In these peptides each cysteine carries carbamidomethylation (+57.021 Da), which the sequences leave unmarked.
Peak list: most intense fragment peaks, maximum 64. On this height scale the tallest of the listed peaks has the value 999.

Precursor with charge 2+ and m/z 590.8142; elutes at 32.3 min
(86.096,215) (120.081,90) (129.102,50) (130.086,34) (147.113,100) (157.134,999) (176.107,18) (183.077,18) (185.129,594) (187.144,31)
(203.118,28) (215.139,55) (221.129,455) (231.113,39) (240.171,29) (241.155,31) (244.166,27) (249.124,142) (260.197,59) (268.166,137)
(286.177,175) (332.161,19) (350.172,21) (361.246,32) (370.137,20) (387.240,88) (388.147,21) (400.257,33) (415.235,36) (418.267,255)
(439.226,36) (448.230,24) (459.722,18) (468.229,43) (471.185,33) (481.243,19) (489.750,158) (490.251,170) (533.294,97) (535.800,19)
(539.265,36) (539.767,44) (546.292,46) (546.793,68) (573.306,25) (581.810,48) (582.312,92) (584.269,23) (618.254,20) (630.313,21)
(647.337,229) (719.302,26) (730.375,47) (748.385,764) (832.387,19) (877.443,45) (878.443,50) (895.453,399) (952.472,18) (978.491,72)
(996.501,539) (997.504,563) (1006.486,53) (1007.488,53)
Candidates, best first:
#1 ALTFTNDGTLK (firm)
Calculated monoisotopic mass: 1179.6136 Da
Mass error: +0.2 ppm
Bonds covered: 9 of 10
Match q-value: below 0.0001
Observed mass: 1179.614 Da
Labelled peaks: imm(L/I) (86.096), imm(F) (120.081), y1-H2O (129.102), y1-NH3 (130.086), y1 (147.113), a2 (157.134), b2 (185.129), int LT-CO (187.144), int LT (215.139), int TF-CO (221.129), int TF-H2O (231.113), int TF (249.124), y2 (260.197), b3-H2O (268.166), b3 (286.177), int TFT-H2O (332.161), int TFT (350.172), y3 (361.246), int TNDG (388.147), y4-H2O (400.257), b4-H2O (415.235), y4 (418.267), y8-H2O++ (439.226), y8++ (448.230), y9-H2O++ (489.750), y9-H2O++ iso1 (490.251), y5 (533.294), y10-H2O++ (546.292), p-H2O++ (581.810), y6 (647.337), y7-H2O (730.375), y7 (748.385), y8-H2O (877.443), y8-H2O iso1 (878.443), y8 (895.453), y9-H2O (978.491), y9 (996.501), y9 iso1 (997.504)

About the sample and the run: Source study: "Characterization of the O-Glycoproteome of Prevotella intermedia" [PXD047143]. In terms of species, the sample is from Prevotella intermedia ATCC 25611 = DSM 20706. Experimental condition: strain: ATCC 25611. Protease used: trypsin. The mass spectrometer used for acquisition was Orbitrap Fusion Lumos.